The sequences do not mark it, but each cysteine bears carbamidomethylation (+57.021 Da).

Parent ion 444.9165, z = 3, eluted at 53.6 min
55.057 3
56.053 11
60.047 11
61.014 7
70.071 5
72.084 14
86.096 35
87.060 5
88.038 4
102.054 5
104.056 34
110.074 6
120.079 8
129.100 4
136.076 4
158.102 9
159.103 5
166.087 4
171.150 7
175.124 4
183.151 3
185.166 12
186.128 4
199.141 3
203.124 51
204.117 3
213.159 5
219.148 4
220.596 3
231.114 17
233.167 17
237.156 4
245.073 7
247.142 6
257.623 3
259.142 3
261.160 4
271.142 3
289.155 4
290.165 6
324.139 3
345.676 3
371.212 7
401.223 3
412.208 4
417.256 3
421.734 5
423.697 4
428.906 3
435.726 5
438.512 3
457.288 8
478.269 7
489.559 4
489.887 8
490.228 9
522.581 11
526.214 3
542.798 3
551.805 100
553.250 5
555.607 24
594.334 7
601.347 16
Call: MVFLTFHGKPR
Estimated confidence: very high
Mods: none; Formula: C63H97N17O13S; Calculated monoisotopic mass: 1331.7172 Da; Explained intensity: 46%; Bonds covered: 6 of 10; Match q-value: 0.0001; Measured neutral mass: 1331.728 Da
Marked peaks: 457.288 y4, 371.212 y6^2 +FH, 421.734 y7^2 +T, 478.269 y8^2 +L, 551.805 y9^2 +F, 601.347 y10^2 +V, 231.114 b2 +MV, 542.798 y9-18^2, 203.124 a2, 219.148 internal VF-28, 247.142 internal VF, 261.160 internal FL, 86.096 immonium L/I, 120.079 immonium F

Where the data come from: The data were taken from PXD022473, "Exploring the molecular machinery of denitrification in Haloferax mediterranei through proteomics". Sampled organism(s): Haloferax mediterranei ATCC 33500. Conditions of this sample: strain: R-4 (ATCC 33500); material: membrane fraction (detergent micelles); genotype: wild type; treatment: anaerobic with 50 mM nitrate (denitrifying); time: 6 days anaerobic incubation; medium: 20% salt water with 0.5% yeast extract; extract: Triton X-100 solubilised membrane proteins; method: reversed-phase peptide LC, positive ESI QTOF, Auto MS/MS. Proteins were digested with trypsin. Ions fragmented via CID.